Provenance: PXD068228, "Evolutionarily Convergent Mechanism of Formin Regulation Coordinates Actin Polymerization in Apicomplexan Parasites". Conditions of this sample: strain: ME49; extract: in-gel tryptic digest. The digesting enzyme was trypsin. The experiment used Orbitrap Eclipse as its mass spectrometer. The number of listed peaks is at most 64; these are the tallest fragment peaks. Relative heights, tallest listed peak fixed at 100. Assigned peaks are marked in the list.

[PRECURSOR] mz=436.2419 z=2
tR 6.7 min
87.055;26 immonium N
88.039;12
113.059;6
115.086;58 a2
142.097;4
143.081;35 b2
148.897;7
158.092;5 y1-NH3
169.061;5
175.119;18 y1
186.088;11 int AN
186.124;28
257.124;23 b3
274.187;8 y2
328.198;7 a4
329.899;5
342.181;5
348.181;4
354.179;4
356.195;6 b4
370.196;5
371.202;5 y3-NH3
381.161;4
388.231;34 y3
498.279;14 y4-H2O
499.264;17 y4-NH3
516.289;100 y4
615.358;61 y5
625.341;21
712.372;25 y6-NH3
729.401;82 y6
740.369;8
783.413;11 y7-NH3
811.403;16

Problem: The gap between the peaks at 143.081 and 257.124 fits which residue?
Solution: The gap amounts to 114.043; the matching residue is asparagine (N) at residue mass 114.043.

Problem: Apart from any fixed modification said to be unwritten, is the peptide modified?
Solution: No reportable modification.

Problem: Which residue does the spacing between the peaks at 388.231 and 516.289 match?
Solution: The interval measures 128.058 and matches glutamine (Q), residue mass 128.059.

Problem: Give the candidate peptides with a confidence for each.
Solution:
1. AANVQNVR: 99%

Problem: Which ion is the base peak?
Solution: That peak, m/z 516.289, is y4: the last 4 residues (QNVR), charge 1+.

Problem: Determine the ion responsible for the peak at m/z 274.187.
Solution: Assignment for m/z 274.187: y2, i.e. the last 2 residues (VR), charge 1+.

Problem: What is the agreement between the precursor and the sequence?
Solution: With a calculated m/z of 436.2409, the error comes to +2.4 ppm.

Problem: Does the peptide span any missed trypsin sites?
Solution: None.